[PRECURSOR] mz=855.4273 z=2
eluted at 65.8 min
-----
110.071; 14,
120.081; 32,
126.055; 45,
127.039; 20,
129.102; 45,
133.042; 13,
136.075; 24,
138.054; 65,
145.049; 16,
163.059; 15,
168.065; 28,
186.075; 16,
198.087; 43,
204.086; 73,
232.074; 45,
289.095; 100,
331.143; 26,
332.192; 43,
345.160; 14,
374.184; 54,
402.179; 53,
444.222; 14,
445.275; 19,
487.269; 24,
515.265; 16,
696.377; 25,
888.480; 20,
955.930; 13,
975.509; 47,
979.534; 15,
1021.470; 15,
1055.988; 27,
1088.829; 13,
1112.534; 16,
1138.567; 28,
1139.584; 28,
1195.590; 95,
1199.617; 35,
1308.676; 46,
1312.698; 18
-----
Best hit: AC(cam)GLLGYSSQDLIGQK
Assignment confidence: secure
Modifications: carbamidomethylation on C2 | Molecular formula: C73H120N20O25S | Theoretical neutral mass: 1708.8454 Da | Precursor mass error: -3.1 ppm | Share of listed intensity explained: 54% | Protein: PAS domain-containing serine/threonine-protein kinase (PASK, Q96RG2) | Location: 151-166 | Species: Homo sapiens | Neutral mass: 1708.840 Da | Order not fixed by the main ion series: A1-C2, S9-L12, G14-K16
Peak identities:
y3 +GQK 332.192
y4 +I 445.275
y8 888.480
y9 +S 975.509
y10 +Y 1138.567
y11 +G 1195.590
y12 +L 1308.676
b2 +AC(cam) 232.074
b3 +G 289.095
b4 +L 402.179
b5 +L 515.265
y1-H2O 129.102
a4 374.184
a5 487.269
int(C(cam)GL) 331.143
Imm-C(cam) 133.042
Imm-Y 136.075

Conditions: Taxonomy: Homo sapiens. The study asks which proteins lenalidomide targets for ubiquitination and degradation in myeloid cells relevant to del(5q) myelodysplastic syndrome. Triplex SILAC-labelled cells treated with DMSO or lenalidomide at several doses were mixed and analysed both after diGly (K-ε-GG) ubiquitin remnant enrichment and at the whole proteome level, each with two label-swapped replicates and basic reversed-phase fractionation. Recorded for this sample: extract: whole proteome; method: triplex SILAC (light/medium/heavy), basic reversed-phase fractionation, Q Exactive; silac mix: light lenalidomide 1 uM, medium lenalidomide 10 uM, heavy DMSO; fraction: 12. The enzyme used for digestion was trypsin. The spectra were recorded with HCD fragmentation.